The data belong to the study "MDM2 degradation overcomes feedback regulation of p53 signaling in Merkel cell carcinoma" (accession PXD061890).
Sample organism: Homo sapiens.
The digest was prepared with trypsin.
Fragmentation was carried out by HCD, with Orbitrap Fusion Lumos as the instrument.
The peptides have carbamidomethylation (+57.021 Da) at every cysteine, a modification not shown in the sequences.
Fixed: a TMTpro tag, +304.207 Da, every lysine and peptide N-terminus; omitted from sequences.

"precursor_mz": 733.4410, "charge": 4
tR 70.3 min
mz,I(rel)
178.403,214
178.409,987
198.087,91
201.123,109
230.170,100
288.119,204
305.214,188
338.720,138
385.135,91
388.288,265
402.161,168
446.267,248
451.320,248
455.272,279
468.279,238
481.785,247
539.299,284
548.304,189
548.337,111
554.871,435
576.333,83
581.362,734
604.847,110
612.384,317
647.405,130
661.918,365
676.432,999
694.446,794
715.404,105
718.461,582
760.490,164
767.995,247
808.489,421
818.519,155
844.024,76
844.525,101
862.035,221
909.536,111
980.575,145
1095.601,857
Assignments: y1 at 451.320, y3 at 676.432, y3^2 at 338.720, y4^2 at 554.871, y5^2 at 612.384, y6^2 at 661.918, y7^2 at 718.461, y8^2 at 767.995, y9^2 at 818.519, y10^2 at 862.035, b1 at 468.279, b2 at 581.362, b3 at 694.446, b4 at 808.489, b5 at 909.536, b6 at 980.575, b7 at 1095.601, internal IS at 201.123, internal TAD at 288.119, internal NTAD at 402.161, internal DK at 548.337, internal VDK at 647.405, internal IVDK at 760.490, tag ion at 305.214
Sequences that fit:
  YIINTADISTVIVDKPQK (almost certain, 99%)
Monoisotopic mass: 2929.7310 Da; Mass error: +1.3 ppm; Share of listed intensity explained: 70%; Bond coverage: 16 of 17; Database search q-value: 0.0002; Organism: Homo sapiens; Measured neutral mass: 2929.735 Da; Order not fixed by the main ion series: P16-Q17